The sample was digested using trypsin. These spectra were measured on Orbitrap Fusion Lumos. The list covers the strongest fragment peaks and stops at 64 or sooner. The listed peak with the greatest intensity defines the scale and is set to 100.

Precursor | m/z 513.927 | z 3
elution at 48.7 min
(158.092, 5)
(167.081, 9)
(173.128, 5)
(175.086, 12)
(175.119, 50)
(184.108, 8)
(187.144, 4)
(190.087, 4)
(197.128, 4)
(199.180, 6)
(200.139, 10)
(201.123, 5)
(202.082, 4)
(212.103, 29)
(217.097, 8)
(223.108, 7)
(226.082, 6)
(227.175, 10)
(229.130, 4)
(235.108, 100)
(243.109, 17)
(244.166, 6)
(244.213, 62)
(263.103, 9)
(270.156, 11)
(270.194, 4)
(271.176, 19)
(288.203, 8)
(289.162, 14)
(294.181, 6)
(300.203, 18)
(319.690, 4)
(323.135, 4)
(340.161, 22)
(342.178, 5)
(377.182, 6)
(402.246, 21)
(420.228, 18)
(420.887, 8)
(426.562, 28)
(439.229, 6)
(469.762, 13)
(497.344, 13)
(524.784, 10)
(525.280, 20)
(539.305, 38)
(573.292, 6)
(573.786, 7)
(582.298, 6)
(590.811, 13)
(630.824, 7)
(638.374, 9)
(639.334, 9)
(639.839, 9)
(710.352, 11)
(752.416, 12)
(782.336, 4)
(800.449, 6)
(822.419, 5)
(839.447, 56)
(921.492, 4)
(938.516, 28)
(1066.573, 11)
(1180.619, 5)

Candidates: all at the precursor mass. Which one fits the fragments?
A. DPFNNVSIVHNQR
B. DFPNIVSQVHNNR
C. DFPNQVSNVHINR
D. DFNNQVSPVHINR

C fits best. Number of matched b and y ions: 4 for A, 7 for B, 17 for C and 9 for D.

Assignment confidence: 99%
Identified fragments: y1-NH3 (158.09), y1 (175.12), PN-CO internal (184.11), SN internal (202.08), PN internal (212.10), a2 (235.11), NQ internal (243.11), b2 (263.10), y4++ (270.16), y2 (289.16), y5++ (319.69), PNQ internal (340.16), NQV internal (342.18), y3 (402.25), y7++ (420.23), y11+++ (426.56), PNQV internal (439.23), y8++ (469.76), y9-H2O++ (524.78), y9-NH3++ (525.28), y4 (539.31), y10-NH3++ (582.30), y10++ (590.81), y11-NH3++ (630.82), y5 (638.37), y11++ (639.33), y11++ M+1 (639.84), y6 (752.42), y7-NH3 (822.42), y7 (839.45), y8-NH3 (921.49), y8 (938.52), y9 (1066.57), y10 (1180.62)